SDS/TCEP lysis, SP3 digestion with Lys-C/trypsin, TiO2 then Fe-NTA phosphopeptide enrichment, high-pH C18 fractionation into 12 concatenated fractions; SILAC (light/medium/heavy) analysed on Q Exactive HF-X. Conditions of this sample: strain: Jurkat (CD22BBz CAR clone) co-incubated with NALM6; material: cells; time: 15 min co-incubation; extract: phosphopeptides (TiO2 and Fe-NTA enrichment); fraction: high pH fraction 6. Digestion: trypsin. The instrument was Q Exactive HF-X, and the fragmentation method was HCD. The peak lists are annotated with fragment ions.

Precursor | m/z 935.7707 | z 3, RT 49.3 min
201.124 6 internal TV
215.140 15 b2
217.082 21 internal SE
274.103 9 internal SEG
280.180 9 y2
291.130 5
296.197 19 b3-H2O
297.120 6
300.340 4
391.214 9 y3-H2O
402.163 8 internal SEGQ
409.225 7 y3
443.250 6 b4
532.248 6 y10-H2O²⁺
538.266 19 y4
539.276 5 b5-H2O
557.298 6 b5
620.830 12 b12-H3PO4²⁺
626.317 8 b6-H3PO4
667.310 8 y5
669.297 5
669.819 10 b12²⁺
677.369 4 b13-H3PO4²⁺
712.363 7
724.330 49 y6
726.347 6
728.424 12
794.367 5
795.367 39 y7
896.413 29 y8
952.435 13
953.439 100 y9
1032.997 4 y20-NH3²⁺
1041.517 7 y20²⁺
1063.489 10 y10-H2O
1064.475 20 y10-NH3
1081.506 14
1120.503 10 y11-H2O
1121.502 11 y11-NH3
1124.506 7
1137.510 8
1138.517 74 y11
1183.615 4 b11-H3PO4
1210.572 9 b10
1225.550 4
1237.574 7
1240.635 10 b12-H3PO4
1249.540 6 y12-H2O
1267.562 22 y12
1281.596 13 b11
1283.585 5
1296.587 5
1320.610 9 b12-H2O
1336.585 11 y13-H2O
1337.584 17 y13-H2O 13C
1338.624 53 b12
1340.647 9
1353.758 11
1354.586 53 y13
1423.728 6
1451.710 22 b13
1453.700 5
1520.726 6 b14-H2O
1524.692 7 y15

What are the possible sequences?
LTVENS[Phospho]PK[Label:2H(4)]QEAGISEGQGTAGEEEEK[Label:2H(4)]
Estimated probability: 99%